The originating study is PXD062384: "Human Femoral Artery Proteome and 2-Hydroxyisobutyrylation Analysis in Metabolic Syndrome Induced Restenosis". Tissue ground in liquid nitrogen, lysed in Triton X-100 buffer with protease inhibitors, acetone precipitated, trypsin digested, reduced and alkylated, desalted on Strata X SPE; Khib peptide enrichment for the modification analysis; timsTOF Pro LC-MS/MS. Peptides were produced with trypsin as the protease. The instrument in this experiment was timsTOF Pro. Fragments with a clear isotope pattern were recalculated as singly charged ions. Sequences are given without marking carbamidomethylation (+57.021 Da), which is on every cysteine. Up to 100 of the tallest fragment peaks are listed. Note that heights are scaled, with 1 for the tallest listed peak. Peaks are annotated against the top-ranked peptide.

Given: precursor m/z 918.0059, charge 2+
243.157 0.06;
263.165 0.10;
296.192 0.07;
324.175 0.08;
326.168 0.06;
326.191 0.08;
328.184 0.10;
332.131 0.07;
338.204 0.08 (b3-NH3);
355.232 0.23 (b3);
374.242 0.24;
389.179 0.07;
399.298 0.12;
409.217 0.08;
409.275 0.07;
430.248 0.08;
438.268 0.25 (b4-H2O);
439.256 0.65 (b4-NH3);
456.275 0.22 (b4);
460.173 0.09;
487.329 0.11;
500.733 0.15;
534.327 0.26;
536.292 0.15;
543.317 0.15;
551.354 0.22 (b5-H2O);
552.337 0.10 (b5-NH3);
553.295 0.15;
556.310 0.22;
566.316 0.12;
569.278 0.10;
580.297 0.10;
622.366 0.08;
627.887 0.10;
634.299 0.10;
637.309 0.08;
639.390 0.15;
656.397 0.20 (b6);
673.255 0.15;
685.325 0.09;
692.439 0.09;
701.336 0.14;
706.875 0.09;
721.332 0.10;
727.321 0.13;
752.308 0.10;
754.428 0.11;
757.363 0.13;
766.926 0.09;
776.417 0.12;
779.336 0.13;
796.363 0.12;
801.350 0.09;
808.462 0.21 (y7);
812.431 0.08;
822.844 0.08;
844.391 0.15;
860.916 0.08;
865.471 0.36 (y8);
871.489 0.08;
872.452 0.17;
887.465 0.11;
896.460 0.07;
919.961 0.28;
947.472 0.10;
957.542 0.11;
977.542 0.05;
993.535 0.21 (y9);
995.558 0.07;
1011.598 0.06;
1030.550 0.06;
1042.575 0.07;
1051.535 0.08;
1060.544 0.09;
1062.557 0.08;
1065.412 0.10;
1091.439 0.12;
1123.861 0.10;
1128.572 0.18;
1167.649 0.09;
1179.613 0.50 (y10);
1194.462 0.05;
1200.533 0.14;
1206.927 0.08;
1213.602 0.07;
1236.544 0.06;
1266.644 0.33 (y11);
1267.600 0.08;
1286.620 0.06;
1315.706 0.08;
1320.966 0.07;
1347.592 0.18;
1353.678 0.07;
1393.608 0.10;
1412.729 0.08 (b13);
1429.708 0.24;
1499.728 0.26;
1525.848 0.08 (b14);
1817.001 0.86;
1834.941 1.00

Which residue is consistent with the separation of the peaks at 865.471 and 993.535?
Gap of 128.064 observed, consistent with residue mass 128.059 for glutamine (Q).

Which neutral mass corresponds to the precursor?
1833.997 Da, obtained as 2 × (m/z − 1.00728).

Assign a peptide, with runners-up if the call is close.
QILTLSWQGTGQVIYK (confidence 99%)

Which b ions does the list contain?
b3, b4, b6, b13 and b14.

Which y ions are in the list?
y7, y8, y9, y10 and y11.

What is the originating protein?
Olfactomedin-like protein 1 (OLFML1, Q6UWY5), residues 207 to 222.

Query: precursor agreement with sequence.
m/z calculated: 918.0067. Resulting error: -0.9 ppm.